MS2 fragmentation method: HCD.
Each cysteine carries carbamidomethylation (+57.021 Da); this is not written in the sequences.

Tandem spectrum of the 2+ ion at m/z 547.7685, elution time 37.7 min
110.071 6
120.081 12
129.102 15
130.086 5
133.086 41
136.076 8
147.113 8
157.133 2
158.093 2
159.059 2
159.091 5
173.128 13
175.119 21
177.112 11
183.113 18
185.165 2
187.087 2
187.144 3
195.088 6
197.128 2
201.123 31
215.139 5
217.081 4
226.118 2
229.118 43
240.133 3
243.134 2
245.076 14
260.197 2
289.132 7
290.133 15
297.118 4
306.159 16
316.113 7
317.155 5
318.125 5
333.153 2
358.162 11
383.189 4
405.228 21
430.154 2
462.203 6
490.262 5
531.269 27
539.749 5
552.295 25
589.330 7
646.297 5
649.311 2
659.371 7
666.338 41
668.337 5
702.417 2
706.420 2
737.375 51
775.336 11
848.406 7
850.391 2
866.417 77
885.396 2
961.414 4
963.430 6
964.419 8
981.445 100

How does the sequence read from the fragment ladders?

Neutral precursor mass: 1093.522 Da, from m/z 547.7685 at charge 2+.

For the y series, read from the C-terminus and start from water plus a proton (19.018):
y1 175.119: +156.101 = R
y2 306.159: +131.040 = M
y3 405.228: +99.069 = V
y4 552.295: +147.067 = F
y5 666.338: +114.043 = N
y6 737.375: +71.037 = A
y7 866.417: +129.042 = E
y8 981.445: +115.028 = D
MH+ - last y ion: 113.08 = L/I

Take a proton (1.007) as the start and read the b series from the N-terminus:
b2 229.118: +228.111 = a gap that fits D + L/I, or E + V, or M + P (order open)
b3 358.162: +129.044 = E

The spectrum is assigned to IDEANFVMR, calculated mass 1093.523 Da. These steps cannot tell L from I.

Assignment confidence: 0.99
Fragment matches:
y1: 175.119
y2: 306.159
y3: 405.228
y4: 552.295
y5: 666.338
y6: 737.375
y7: 866.417
y8: 981.445
b2: 229.118
b3: 358.162
y1-NH3: 158.093
y2-NH3: 289.132
y5-NH3: 649.311
y7-H2O: 848.406
y8-H2O: 963.430
y8-NH3: 964.419
a2: 201.123
int DE-CO: 217.081
int DE: 245.076
int DEA: 316.113
int ANF: 333.153
int DEAN: 430.154
imm(F): 120.081